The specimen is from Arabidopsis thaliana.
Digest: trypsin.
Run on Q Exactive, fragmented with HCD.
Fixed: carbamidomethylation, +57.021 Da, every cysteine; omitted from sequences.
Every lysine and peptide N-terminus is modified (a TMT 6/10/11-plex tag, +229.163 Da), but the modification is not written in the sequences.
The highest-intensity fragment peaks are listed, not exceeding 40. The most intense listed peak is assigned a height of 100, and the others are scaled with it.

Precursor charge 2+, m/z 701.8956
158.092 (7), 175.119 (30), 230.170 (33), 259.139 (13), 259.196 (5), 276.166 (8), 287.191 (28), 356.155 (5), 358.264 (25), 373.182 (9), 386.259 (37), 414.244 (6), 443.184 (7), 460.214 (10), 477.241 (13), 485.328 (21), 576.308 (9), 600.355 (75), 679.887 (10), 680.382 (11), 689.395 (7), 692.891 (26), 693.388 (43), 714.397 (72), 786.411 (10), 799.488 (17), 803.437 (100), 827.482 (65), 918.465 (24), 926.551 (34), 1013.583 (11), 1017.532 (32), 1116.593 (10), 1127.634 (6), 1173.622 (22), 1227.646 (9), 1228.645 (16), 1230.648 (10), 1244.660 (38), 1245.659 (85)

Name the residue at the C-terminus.
Arginine, written R.

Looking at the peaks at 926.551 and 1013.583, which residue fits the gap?
Between the peaks lies a gap of 87.032, matching serine (S), for which the residue mass is 87.032.

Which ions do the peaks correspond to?
- 158.092: y1-NH3
- 175.119: y1
- 230.170: tag ion
- 259.139: y2-NH3
- 259.196: a1
- 276.166: y2
- 287.191: b1
- 358.264: a2
- 373.182: y3-NH3
- 386.259: b2
- 460.214: y4-NH3
- 477.241: y4
- 485.328: b3
- 576.308: y5
- 600.355: b4
- 689.395: y6
- 692.891: parent-H2O++
- 693.388: parent-NH3++
- 714.397: b5
- 786.411: y7-NH3
- 799.488: a6
- 803.437: y7
- 827.482: b6
- 918.465: y8
- 926.551: b7
- 1013.583: b8
- 1017.532: y9
- 1116.593: y10
- 1127.634: b9

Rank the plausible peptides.
GVVDNLVSNTR (high)

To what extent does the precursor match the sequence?
The theoretical m/z is 701.8962, which gives an error of -0.9 ppm.

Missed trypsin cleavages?
Missed cleavages: none.

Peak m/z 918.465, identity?
The ion at m/z 918.465 is y8, corresponding to the last 8 residues (DNLVSNTR), charge 1+.